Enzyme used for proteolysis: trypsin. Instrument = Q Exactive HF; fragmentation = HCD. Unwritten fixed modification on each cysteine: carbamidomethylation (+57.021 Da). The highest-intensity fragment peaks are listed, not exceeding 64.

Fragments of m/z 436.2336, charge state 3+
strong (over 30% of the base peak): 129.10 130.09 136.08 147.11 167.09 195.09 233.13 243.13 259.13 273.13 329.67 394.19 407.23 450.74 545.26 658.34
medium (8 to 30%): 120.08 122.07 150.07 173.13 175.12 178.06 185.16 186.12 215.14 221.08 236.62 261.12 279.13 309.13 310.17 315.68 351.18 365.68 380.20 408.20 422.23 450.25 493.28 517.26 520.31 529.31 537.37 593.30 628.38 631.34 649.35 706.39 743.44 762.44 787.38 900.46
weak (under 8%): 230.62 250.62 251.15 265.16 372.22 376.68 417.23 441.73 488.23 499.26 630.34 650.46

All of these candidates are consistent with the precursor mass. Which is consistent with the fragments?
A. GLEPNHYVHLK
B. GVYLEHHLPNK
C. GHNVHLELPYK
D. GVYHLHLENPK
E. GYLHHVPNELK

C, which is GHNVHLELPYK. b and y ions matched: 1 for A, 1 for B, 19 for C, 1 for D and 1 for E.

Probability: 0.99
Fragment annotation: 147.11 (y1); 310.17 (y2); 407.23 (y3); 520.31 (y4); 649.35 (y5); 762.44 (y6); 450.25 (y7^2+); 417.23 (y10^3+); 195.09 (b2); 309.13 (b3); 408.20 (b4); 545.26 (b5); 273.13 (b5^2+); 658.34 (b6); 329.67 (b6^2+); 787.38 (b7); 394.19 (b7^2+); 900.46 (b8); 450.74 (b8^2+); 499.26 (b9^2+); 129.10 (y1-H2O); 130.09 (y1-NH3); 631.34 (y5-H2O); 441.73 (b8-H2O^2+); 167.09 (a2); 517.26 (a5); 630.34 (a6); 215.14 (int. LE-CO); 233.13 (int. PY-CO); 243.13 (int. LE); 251.15 (int. HL); 261.12 (int. PY); 351.18 (int. HNV); 488.23 (int. HNVH); 493.28 (int. HLEL); 136.08 (Y immonium)